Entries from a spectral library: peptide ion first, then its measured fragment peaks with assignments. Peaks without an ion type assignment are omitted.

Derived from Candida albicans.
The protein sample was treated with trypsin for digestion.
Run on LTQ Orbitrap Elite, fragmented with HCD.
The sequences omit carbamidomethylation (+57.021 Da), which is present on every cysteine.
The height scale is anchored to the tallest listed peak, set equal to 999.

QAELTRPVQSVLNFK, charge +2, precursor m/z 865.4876
101.072 214 a1
102.056 114 E immonium
120.082 697 F immonium
129.103 750 y1-H2O
130.087 356 y1-NH3
147.114 754 y1
172.109 199 a2
200.104 282 b2
215.140 115 int(LT)
228.135 237 int(VQ)
276.173 141 y2-H2O
294.183 999 y2
311.139 120 b3-H2O
329.149 240 b3
391.200 330 y3-NH3
408.226 672 y3
504.283 159 y4-NH3
521.312 376 y4
546.797 289 b10-H2O^2
555.801 263 b10^2
596.330 299 b11-H2O^2
605.336 134 b11^2
682.357 134 b6-NH3
699.384 218 b6
709.898 166 b13-H2O^2
856.486 548 precursor-H2O^2
856.979 973 precursor-NH3^2
895.510 111 b8
1023.565 134 b9
1031.594 120 y9
1093.575 123 b10-NH3
1110.599 160 b10
1181.674 337 a11
1192.649 144 b11-NH3
1209.669 353 b11
1305.734 141 b12-NH3
1322.753 504 b12
1436.791 334 b13
ID confidence: firm

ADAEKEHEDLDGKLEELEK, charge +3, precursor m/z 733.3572
102.056 150 E immonium
110.072 202 H immonium
129.103 999 y1-H2O
130.087 331 y1-NH3
147.114 464 y1
159.077 217 a2
187.072 442 b2
258.110 206 b3
258.146 266 y2-H2O
276.156 173 y2
372.177 104 int(LEE)
389.246 121 y3
473.270 179 y8^2
513.213 224 b9^2
518.287 113 y4
587.326 116 y10^2
627.274 113 b11^2
644.289 94 b6
647.330 147 y5
671.334 171 y17^3
709.677 107 y18^3
760.413 308 y6
777.890 123 y13^2
842.409 93 y14^2
906.460 138 y15^2
945.529 190 y8
1060.560 144 y9
1253.533 99 b11
ID confidence: firm

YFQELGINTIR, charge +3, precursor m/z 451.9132
101.072 153 Q immonium
102.056 146 E immonium
120.082 999 F immonium
136.077 531 Y immonium
143.119 142 int(LG-CO)
158.093 78 y1-NH3
171.114 64 int(LG)
175.120 380 y1
187.145 165 int(TI-CO)
197.130 59 int(TI-H2O)
215.141 104 int(TI)
258.110 101 int(QE)
276.137 67 int(FQ)
283.145 129 a2
288.204 121 y2
389.253 125 y3
439.200 51 b3
485.286 64 y4-H2O
486.269 114 y4-NH3
503.297 444 y4
568.245 53 b4
616.381 52 y5
673.402 109 y6
ID confidence: firm